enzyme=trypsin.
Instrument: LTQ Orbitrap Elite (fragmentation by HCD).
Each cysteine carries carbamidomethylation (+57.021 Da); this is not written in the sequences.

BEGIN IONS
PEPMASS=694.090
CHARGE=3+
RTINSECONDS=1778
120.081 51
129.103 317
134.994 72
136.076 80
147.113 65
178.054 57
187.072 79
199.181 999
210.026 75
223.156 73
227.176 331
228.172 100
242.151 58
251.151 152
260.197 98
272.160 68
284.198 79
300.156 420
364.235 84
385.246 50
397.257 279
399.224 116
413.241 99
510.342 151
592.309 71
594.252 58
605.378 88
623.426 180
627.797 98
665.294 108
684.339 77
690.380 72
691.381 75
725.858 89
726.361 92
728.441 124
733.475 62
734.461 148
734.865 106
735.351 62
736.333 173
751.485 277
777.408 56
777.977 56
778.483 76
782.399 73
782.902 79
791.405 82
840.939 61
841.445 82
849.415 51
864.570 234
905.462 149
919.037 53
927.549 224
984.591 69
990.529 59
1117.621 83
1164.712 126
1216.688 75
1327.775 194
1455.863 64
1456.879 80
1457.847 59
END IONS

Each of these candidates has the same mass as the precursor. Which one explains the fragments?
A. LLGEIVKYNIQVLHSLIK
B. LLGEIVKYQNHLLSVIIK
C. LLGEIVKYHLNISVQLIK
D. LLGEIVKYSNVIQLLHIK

D fits best. Matched b and y ions: 11 for A, 11 for B, 11 for C and 19 for D.

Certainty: confident
Ions assigned: 129.103 (y1-H2O+); 136.076 (Imm-Y); 147.113 (y1+); 187.072 (internal GE); 199.181 (a2+); 223.156 (internal LH-CO); 227.176 (b2+); 228.172 (internal VK); 242.151 (internal IQ); 251.151 (internal LH); 260.197 (y2+); 284.198 (b3+); 300.156 (internal LGE); 364.235 (internal LLH); 385.246 (a4+); 397.257 (y3+); 399.224 (internal GEIV); 413.241 (b4+); 510.342 (y4+); 623.426 (y5+); 728.441 (y12++); 734.461 (y6-NH3+); 751.485 (y6+); 777.977 (y13++); 778.483 (y13++ isotope); 864.570 (y7+); 919.037 (y16-NH3++); 927.549 (y16++); 1117.621 (b10+); 1164.712 (y10+); 1216.688 (b11+); 1327.775 (y11+); 1455.863 (y12+); 1457.847 (b13+)